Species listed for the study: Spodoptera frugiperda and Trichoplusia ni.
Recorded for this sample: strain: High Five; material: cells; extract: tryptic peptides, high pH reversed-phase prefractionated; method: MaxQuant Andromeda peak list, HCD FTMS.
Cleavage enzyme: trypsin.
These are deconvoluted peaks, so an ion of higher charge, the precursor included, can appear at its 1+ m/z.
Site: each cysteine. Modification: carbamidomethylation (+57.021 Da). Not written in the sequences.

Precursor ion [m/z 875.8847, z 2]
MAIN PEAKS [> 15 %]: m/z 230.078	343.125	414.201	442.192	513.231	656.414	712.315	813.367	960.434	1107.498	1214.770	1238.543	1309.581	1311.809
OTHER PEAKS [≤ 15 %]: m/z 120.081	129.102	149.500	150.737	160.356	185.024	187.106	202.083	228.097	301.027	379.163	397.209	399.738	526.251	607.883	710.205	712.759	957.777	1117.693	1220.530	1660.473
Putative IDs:
1) (ac)-ANDVAMFFTGEESYK 99%
Modified residues: acetylation on the N-terminus | Monoisotopic mass: 1749.7556 Da | Error: -0.4 ppm | Explained intensity: 78% | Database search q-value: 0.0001 | Protein match: Methyltransferase-like 26 isoform X1 (LOC113496628, A0A7E5VU93) | Residues: 2-16 | Protein's organism: Trichoplusia ni | Measured neutral mass: 1749.755 Da
Labelled peaks:
| m/z | ion |
|---|---|
| 120.08 | imm. F |
| 129.10 | y1-H2O |
| 202.08 | int. ND-CO |
| 228.10 | b2 |
| 230.08 | int. ND |
| 343.13 | b3 |
| 397.21 | y3 |
| 414.20 | a4 |
| 442.19 | b4 |
| 513.23 | b5 |
| 526.25 | y4 |
| 712.32 | y6 |
| 813.37 | y7 |
| 960.43 | y8 |
| 1107.50 | y9 |
| 1220.53 | y10-H2O |
| 1238.54 | y10 |
| 1309.58 | y11 |